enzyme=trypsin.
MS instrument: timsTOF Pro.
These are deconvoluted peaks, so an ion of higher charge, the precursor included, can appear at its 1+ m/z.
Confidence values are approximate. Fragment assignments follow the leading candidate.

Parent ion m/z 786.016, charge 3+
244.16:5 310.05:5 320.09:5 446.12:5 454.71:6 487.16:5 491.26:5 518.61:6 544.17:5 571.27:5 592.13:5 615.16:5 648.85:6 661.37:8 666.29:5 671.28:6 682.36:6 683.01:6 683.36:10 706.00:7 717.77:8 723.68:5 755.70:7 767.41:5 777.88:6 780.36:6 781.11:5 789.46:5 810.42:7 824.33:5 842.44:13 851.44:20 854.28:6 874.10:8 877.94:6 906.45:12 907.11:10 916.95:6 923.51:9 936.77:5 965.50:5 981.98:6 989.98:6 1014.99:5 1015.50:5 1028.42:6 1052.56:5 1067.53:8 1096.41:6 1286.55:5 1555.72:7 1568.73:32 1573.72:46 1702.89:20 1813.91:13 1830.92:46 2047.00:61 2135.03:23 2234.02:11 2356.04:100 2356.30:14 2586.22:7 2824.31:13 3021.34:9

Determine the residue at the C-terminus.
R, arginine.

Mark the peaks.
682.36 y5, 810.42 y6 +Q, 923.51 y7 +L, 1052.56 y8 +E, 851.44 y14++, 1830.92 y15 +E, 2047.00 y17 +SE, 683.01 y17+++, 1067.53 y18++ +S, 310.05 b2 +C(cys)S, 854.28 b7, 1096.41 b9 +LE, 842.44 y14-H2O++, 1813.91 y15-NH3, 1014.99 y17-H2O++, 1015.50 y17-NH3++, 2356.04 prec

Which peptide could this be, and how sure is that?
C(cys)SSEEAQLEHAELQEQLHR
How sure: 90%